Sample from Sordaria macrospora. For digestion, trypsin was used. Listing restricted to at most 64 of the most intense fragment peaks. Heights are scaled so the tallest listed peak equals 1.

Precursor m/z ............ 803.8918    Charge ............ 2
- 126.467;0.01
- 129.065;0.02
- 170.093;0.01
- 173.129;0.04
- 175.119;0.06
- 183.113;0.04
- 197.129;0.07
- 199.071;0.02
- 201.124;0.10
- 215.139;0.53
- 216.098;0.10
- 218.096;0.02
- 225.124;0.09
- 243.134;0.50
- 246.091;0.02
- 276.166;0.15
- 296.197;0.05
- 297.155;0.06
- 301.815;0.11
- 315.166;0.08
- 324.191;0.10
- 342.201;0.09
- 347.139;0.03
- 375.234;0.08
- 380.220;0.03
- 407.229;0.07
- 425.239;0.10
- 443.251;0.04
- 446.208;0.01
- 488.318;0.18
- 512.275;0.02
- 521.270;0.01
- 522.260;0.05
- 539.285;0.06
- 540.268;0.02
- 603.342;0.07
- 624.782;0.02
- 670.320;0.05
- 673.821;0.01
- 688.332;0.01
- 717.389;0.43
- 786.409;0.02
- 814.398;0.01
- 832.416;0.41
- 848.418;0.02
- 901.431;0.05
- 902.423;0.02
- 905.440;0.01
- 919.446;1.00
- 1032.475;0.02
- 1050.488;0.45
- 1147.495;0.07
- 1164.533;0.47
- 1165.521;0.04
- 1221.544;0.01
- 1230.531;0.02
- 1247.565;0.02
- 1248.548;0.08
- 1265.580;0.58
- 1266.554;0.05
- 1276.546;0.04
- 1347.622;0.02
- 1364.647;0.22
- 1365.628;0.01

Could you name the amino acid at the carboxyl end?
It is arginine (R).

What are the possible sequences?
1. EIVTNMSN(deam)NDLVTR 0.98

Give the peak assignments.
173.13 internal VT-CO, 175.12 y1, 183.11 internal VT-H2O, 201.12 internal VT, 215.14 a2, 216.10 internal TN, 218.10 internal NM-CO, 225.12 b2-H2O, 243.13 b2, 246.09 internal NM, 276.17 y2, 297.16 internal VTN-H2O, 315.17 internal VTN, 324.19 b3-H2O, 342.20 b3, 347.14 internal TNM, 375.23 y3, 425.24 b4-H2O, 443.25 b4, 446.21 internal VTNM, 488.32 y4, 539.29 b5-H2O, 540.27 b5-NH3, 603.34 y5, 624.78 y11-NH3++, 670.32 b6-H2O, 673.82 y12-H2O++, 688.33 b6, 717.39 y6, 814.40 y7-H2O, 832.42 y7, 901.43 y8-H2O, 902.42 y8-NH3, 919.45 y8, 1032.48 y9-H2O, 1050.49 y9, 1147.50 y10-NH3, 1164.53 y10, 1247.57 y11-H2O, 1248.55 y11-NH3, 1265.58 y11, 1347.62 y12-NH3, 1364.65 y12

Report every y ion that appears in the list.
y1, y2, y3, y4, y5, y6, y7, y8, y9, y10, y11 and y12.